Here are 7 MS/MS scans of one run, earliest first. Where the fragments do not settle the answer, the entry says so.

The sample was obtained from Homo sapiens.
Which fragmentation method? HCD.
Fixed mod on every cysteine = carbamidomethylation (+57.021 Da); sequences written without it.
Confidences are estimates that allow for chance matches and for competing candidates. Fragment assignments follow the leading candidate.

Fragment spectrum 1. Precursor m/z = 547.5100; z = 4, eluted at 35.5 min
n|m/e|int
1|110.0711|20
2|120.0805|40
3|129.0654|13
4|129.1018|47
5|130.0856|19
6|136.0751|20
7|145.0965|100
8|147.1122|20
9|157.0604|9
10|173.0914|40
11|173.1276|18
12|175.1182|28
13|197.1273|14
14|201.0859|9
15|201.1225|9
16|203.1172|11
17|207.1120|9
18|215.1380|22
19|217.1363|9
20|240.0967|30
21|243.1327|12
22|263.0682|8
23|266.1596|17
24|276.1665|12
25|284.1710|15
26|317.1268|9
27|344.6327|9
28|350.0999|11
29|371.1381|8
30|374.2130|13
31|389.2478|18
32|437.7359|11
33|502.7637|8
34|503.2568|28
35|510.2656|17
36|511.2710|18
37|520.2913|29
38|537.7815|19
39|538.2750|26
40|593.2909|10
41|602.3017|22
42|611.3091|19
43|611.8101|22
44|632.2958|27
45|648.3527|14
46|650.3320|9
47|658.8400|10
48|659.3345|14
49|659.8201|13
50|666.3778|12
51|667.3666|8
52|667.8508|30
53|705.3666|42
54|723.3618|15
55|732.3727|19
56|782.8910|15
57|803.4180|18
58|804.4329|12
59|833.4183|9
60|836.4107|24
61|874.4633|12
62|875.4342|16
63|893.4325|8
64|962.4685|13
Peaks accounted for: y1 at 147.1122 | y2 at 284.1710 | y3++ at 207.1120 | y4 at 510.2656 | y6 at 803.4180 | y7 at 874.4633 | y7++ at 437.7359 | y8++ at 511.2710 | y10++ at 611.3091 | y11++ at 667.8508 | y12++ at 732.3727 | y13++ at 782.8910 | y14++ at 833.4183 | b2 at 173.0914 | y1-H2O at 129.1018 | y1-NH3 at 130.0856 | y2-H2O at 266.1596 | y5-H2O at 648.3527 | y9-H2O++ at 537.7815 | y9-NH3++ at 538.2750 | y10-H2O++ at 602.3017 | y11-H2O++ at 658.8400 | y11-NH3++ at 659.3345 | y12-H2O++ at 723.3618 | a2 at 145.0965 | internal EA at 201.0859 | internal EL-CO at 215.1380 | internal EL at 243.1327 | internal DM(+15.99) at 263.0682 | internal SDM(+15.99) at 350.0999 | Imm-H at 110.0711 | Imm-F at 120.0805 | y10++ isotope at 611.8101
First choice: TASDM(+15.99)TTELEAFAHRPEHK, 0.90
Bonds covered: 13 of 18; From protein: Caspase-1 (CASP1, P29466); Protein positions: 207-225; Order not fixed by the main ion series: T1-A2, S3-M5, E10-A11, H14-R15

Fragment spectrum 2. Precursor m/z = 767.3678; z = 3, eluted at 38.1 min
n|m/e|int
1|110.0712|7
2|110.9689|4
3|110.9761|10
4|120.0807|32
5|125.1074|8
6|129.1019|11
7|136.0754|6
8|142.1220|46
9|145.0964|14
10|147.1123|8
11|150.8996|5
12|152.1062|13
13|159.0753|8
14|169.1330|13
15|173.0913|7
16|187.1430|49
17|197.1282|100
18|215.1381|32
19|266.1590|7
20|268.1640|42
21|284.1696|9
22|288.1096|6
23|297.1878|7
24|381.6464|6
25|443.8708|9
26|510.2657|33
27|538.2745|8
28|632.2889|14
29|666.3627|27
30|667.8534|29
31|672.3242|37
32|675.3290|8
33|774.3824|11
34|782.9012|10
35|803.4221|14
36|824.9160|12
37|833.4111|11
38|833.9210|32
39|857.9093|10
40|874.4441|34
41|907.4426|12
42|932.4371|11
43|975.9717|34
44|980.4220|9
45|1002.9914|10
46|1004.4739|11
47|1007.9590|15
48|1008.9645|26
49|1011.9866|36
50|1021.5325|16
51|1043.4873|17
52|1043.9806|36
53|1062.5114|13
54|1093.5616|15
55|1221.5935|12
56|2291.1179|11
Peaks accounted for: y1 at 147.1123 | y2 at 284.1696 | y4 at 510.2657 | y5 at 666.3627 | y6 at 803.4221 | y8 at 1021.5325 | y10 at 1221.5935 | y11++ at 667.8534 | y13++ at 782.9012 | y14++ at 833.4111 | y17++ at 1007.9590 | y18++ at 1043.4873 | b2 at 215.1381 | b18++ at 1008.9645 | y1-H2O at 129.1019 | y2-H2O at 266.1590 | y9-NH3++ at 538.2745 | y13-NH3++ at 774.3824 | y14-NH3++ at 824.9160 | b2-H2O at 197.1282 | b3-H2O at 268.1640 | a2 at 187.1430 | internal TA-CO at 145.0964 | internal AS at 159.0753 | internal TA at 173.0913 | Imm-H at 110.0712 | Imm-F at 120.0807 | y18++ isotope at 1043.9806
First choice: LTASDM(+15.99)TTELEAFAHRPEHK, 0.99
Bonds covered: 12 of 19; From protein: Caspase-1 (CASP1, P29466); Protein positions: 206-225; Order not fixed by the main ion series: L1-T2, S4-M6, T8-E9, E11-A12, F13-A14, P17-E18

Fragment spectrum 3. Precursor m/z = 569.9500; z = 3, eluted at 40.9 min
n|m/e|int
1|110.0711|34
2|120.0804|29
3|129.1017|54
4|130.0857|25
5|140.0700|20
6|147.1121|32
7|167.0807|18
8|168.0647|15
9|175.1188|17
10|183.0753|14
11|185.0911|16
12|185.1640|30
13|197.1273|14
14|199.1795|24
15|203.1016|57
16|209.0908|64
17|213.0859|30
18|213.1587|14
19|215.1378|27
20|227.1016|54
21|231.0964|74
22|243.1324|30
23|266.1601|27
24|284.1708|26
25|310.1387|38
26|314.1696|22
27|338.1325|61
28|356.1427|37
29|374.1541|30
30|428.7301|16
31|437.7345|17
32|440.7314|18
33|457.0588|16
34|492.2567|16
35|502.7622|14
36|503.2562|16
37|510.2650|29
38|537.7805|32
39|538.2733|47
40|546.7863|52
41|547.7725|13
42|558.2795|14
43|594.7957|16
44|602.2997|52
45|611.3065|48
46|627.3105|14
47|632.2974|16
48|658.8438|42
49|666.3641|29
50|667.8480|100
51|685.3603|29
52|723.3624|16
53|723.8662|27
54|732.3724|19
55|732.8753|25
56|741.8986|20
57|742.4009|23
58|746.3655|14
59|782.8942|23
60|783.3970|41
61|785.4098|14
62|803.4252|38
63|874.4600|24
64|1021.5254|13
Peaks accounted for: y1 at 147.1121 | y2 at 284.1708 | y4 at 510.2650 | y5 at 666.3641 | y6 at 803.4252 | y7 at 874.4600 | y7++ at 437.7345 | y8 at 1021.5254 | y9++ at 546.7863 | y10++ at 611.3065 | y11++ at 667.8480 | y12++ at 732.3724 | y13++ at 782.8942 | b3 at 374.1541 | y1-H2O at 129.1017 | y1-NH3 at 130.0857 | y2-H2O at 266.1601 | y4-H2O at 492.2567 | y6-H2O at 785.4098 | y7-H2O++ at 428.7301 | y9-H2O++ at 537.7805 | y9-NH3++ at 538.2733 | y10-H2O++ at 602.2997 | y11-H2O++ at 658.8438 | y12-H2O++ at 723.3624 | b2-H2O at 227.1016 | b3-H2O at 356.1427 | internal TE-CO at 203.1016 | internal TE-H2O at 213.0859 | internal EL-CO at 215.1378 | internal TE at 231.0964 | internal EL at 243.1324 | internal LEA at 314.1696 | Imm-H at 110.0711 | Imm-F at 120.0804 | y12-H2O++ isotope at 723.8662 | y12++ isotope at 732.8753 | y13++ isotope at 783.3970
First choice: (+42.01)-TTELEAFAHRPEHK, 0.99
Bonds covered: 12 of 13; From protein: Caspase-1 (CASP1, P29466); Protein positions: 212-225; Order not fixed by the main ion series: P11-E12

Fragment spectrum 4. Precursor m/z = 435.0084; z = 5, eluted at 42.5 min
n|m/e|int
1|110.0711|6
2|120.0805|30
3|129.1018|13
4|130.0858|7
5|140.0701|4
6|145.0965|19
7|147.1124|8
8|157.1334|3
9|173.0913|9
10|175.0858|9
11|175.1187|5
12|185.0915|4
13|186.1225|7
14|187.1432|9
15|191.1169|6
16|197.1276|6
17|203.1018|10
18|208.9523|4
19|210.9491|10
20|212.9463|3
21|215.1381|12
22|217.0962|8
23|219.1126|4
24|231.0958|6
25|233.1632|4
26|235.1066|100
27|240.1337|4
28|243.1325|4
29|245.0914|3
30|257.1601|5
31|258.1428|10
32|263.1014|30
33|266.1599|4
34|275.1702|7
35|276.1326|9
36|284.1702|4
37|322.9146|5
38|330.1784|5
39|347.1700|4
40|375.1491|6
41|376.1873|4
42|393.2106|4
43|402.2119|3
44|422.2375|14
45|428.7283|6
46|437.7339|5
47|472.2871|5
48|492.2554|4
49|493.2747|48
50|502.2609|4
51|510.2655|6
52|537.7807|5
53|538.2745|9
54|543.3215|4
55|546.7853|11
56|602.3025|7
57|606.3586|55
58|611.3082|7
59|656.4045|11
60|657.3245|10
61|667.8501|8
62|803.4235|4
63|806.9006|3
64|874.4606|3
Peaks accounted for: y1 at 147.1124 | y2 at 284.1702 | y4 at 510.2655 | y6 at 803.4235 | y6++ at 402.2119 | y7 at 874.4606 | y7++ at 437.7339 | y9++ at 546.7853 | y10++ at 611.3082 | y11++ at 667.8501 | b2 at 173.0913 | b4 at 375.1491 | y1-H2O at 129.1018 | y1-NH3 at 130.0858 | y2-H2O at 266.1599 | y4-H2O at 492.2554 | y6-H2O++ at 393.2106 | y7-H2O++ at 428.7283 | y8-H2O++ at 502.2609 | y9-H2O++ at 537.7807 | y9-NH3++ at 538.2745 | y10-H2O++ at 602.3025 | a2 at 145.0965 | Imm-H at 110.0711 | Imm-F at 120.0805
First choice: TASDMTTELEAFAHRPEHK, 0.99
Bonds covered: 10 of 18; From protein: Caspase-1 (CASP1, P29466); Protein positions: 207-225; Order not fixed by the main ion series: T1-A2, S3-D4, M5-E8, A11-F12, H14-R15, P16-E17

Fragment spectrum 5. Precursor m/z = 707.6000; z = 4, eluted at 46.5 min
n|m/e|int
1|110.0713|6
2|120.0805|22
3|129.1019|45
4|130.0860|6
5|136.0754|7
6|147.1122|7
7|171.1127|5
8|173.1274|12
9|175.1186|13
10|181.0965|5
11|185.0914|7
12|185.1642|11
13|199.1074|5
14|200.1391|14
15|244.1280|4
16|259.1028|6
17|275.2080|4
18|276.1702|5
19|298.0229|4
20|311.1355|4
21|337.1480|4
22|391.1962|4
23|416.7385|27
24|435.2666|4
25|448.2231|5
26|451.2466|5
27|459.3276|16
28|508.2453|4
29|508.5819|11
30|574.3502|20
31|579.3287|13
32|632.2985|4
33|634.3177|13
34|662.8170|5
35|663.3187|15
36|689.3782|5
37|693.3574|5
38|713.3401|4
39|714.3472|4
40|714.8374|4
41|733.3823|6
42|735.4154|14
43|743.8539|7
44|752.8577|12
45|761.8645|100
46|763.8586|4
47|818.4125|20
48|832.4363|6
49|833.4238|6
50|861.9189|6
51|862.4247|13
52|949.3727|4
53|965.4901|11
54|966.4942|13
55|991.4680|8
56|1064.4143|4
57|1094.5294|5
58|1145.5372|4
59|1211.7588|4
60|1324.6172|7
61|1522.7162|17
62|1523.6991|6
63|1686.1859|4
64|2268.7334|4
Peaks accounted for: y1 at 147.1122 | y2 at 275.2080 | y4 at 459.3276 | y5 at 574.3502 | y6 at 689.3782 | y7 at 818.4125 | y8 at 965.4901 | y9 at 1094.5294 | y11 at 1324.6172 | y11++ at 662.8170 | y12++ at 713.3401 | y13 at 1522.7162 | y13++ at 761.8645 | y13+++ at 508.2453 | y15++ at 861.9189 | b2 at 276.1702 | b3 at 391.1962 | b6 at 634.3177 | b7 at 733.3823 | y1-H2O at 129.1019 | y1-NH3 at 130.0860 | y13-H2O++ at 752.8577 | b14-NH3++ at 693.3574 | internal PT-CO at 171.1127 | internal PT-H2O at 181.0965 | internal PT at 199.1074 | internal KD at 244.1280 | Imm-F at 120.0805 | y8 isotope at 966.4942
First choice: FKDSVGVSGN(+0.98)LSLPTTEEFEDDAIKK, 0.80; else FKDSVGVSGNLSLPTTEEFEDDAIKK with an M+1 precursor, 0.20
Deamidation and a 13C precursor both add about 1 Da.
From protein: Caspase-1 (CASP1, P29466); Protein positions: 295-320

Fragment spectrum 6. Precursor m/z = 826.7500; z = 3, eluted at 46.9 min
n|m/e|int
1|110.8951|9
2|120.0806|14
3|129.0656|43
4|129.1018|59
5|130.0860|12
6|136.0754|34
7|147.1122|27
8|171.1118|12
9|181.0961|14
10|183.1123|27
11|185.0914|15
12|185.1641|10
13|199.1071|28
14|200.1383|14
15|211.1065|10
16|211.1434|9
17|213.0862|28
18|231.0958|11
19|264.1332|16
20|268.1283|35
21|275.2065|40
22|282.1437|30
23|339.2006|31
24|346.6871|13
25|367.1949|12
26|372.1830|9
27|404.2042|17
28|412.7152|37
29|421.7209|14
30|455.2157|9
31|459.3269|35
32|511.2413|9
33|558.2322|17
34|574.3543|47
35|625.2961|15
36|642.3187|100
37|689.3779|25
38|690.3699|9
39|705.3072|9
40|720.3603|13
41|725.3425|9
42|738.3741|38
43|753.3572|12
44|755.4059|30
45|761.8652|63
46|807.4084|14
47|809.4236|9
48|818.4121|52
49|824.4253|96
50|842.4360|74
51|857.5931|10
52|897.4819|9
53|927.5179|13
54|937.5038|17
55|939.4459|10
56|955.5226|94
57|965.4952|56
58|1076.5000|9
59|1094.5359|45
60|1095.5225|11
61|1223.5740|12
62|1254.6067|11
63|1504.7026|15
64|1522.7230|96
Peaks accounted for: y1 at 147.1122 | y2 at 275.2065 | y4 at 459.3269 | y5 at 574.3543 | y6 at 689.3779 | y8 at 965.4952 | y9 at 1094.5359 | y10 at 1223.5740 | y13 at 1522.7230 | y13++ at 761.8652 | y1-H2O at 129.1018 | y1-NH3 at 130.0860 | y13-H2O at 1504.7026 | y13-NH3++ at 753.3572 | b2-H2O at 211.1065 | b3-H2O at 268.1283 | b4-H2O at 367.1949 | b7-H2O at 625.2961 | b8-H2O at 738.3741 | internal PTTEEF at 705.3072 | Imm-F at 120.0806
First choice: (+42.01)-SVGVSGNLSLPTTEEFEDDAIKK, 0.90
Bonds covered: 9 of 22; From protein: Caspase-1 (CASP1, P29466); Protein positions: 298-320; Order not fixed by the main ion series: S1-L10, P11-T13, F16-E17, A20-I21

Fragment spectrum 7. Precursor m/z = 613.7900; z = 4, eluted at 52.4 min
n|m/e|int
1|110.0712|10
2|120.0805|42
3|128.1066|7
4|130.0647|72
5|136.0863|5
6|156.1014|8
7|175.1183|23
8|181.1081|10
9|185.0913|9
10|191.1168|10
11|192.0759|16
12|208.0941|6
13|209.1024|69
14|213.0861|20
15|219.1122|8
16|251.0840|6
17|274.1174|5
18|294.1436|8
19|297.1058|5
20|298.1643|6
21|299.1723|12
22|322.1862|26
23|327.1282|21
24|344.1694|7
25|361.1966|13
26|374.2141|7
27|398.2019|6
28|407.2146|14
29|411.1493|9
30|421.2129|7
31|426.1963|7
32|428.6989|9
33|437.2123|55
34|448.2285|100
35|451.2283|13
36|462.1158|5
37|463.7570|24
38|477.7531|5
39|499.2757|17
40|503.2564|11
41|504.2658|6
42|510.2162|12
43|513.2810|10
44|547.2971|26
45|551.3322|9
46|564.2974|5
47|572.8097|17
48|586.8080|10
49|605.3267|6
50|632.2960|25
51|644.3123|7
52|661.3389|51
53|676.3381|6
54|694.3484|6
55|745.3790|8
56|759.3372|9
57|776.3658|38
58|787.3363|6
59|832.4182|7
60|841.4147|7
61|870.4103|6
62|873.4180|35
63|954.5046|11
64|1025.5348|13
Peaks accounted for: y1 at 175.1183 | y2 at 361.1966 | y3 at 448.2285 | y4 at 547.2971 | y5 at 661.3389 | y6 at 776.3658 | y7 at 873.4180 | y7++ at 437.2123 | y2-NH3 at 344.1694 | y5-NH3 at 644.3123 | y6-NH3 at 759.3372 | y7-NH3++ at 428.6989 | internal PD-CO at 185.0913 | internal AF-CO at 191.1168 | internal PD at 213.0861 | internal AF at 219.1122 | internal SW at 274.1174 | internal PDN at 327.1282 | internal PDNV at 426.1963 | Imm-H at 110.0712 | Imm-F at 120.0805
First choice: (+43.01)-HIEKDFIAFCSSTPDNVSWR, 0.90
Bonds covered: 7 of 19; From protein: Caspase-1 (CASP1, P29466); Protein positions: 322-341; Order not fixed by the main ion series: H1-T13